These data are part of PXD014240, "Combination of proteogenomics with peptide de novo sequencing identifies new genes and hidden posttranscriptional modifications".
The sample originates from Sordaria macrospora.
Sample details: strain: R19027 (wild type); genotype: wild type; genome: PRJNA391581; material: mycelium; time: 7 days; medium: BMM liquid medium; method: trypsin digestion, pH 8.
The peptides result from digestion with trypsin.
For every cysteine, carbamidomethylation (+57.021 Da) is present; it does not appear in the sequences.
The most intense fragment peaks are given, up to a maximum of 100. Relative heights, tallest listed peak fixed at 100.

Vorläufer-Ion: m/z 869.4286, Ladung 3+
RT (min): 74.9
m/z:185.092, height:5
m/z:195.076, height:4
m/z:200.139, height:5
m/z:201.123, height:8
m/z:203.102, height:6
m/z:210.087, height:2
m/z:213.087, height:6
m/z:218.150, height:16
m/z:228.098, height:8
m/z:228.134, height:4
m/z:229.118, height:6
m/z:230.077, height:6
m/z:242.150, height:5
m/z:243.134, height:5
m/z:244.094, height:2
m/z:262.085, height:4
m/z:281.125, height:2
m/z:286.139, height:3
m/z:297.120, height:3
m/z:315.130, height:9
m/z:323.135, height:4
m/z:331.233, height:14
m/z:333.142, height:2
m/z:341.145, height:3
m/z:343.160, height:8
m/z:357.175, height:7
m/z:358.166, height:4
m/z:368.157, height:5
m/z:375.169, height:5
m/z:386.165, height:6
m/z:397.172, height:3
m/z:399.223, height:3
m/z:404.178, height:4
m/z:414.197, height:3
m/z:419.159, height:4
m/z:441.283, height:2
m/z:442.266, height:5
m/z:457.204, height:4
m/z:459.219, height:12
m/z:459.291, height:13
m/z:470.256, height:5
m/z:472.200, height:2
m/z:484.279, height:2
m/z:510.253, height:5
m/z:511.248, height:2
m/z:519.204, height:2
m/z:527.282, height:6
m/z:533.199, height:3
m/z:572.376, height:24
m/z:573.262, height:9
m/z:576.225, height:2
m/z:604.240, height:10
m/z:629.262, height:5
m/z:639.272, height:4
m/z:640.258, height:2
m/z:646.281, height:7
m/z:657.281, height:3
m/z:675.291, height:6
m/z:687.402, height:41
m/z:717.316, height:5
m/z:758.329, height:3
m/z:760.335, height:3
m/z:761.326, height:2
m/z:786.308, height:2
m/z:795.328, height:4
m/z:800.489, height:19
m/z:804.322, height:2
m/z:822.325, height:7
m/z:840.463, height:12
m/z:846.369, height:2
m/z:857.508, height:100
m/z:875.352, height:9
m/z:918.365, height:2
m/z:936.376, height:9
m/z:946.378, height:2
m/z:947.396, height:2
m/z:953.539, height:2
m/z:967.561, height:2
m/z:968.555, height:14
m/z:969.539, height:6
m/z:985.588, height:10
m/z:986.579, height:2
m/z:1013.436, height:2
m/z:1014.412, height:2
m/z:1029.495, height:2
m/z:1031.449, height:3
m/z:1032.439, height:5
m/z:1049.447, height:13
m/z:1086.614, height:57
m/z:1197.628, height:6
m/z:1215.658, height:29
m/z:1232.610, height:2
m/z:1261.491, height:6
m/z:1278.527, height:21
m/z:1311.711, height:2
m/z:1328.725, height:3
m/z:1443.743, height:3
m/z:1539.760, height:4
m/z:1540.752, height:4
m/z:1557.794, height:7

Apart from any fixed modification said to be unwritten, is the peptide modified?
Yes. Modification entry: deamidation on N6 and oxidation on M9.

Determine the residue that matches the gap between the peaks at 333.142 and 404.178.
The difference is 71.036, which corresponds to alanine (A), residue mass 71.037.

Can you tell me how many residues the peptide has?
25 amino acid residues.

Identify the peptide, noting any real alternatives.
ASSSAN[Deamidated]GVM[Oxidation]NINDLETQGIDLQIAK
Match confidence: firm

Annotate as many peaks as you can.
y2 +AK	218.150
y3 +I	331.233
y4 +Q	459.291
y5 +L	572.376
y6 +D	687.402
y7 +I	800.489
y8 +G	857.508
y10 +TQ	1086.614
y11 +E	1215.658
y12 +L	1328.725
y14 +ND	1557.794
b4	333.142
b5 +A	404.178
b6 +N[Deamidated]	519.204
b7 +G	576.225
b8 +V	675.291
b9 +M[Oxidation]	822.325
b10 +N	936.376
b11 +I	1049.447
b13 +ND	1278.527
y2-H2O	200.139
y2-NH3	201.123
y4-H2O	441.283
y4-NH3	442.266
y9-H2O	967.561
y9-H2O(2+)	484.279
y12-NH3	1311.711
b3-H2O	228.098
b4-H2O	315.130
b5-H2O	386.165
b8-H2O	657.281
b9-CH4SO	758.329
b9-H2O	804.322
b10-H2O	918.365
b11-H2O	1031.449
b11-NH3	1032.439
b13-NH3	1261.491
internal NI	228.134
internal DL	229.118
internal ND	230.077
internal LQ	242.150
internal LE	243.134
internal AN[Deamidated]G	244.094
internal M[Oxidation]N	262.085
internal GID	286.139
internal IND	343.160
internal DLQ	357.175
internal M[Oxidation]NI	375.169
internal GIDL	399.223
internal QGID	414.197
internal N[Deamidated]GVM[Oxidation]	419.159
internal NIND	457.204
internal IDLQ	470.256
internal NDLE	472.200

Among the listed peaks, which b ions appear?
b4, b5, b6, b7, b8, b9, b10, b11 and b13.

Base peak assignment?
What appears at m/z 857.508 is y8, namely the last 8 residues (GIDLQIAK), charge 1+.

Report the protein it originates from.
Uncharacterized protein (SMACR_00711, A0A8S8ZSX0), residues 33 to 57.

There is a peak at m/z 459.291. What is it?
You are looking at y4 at m/z 459.291, which corresponds to the last 4 residues (QIAK), charge 1+.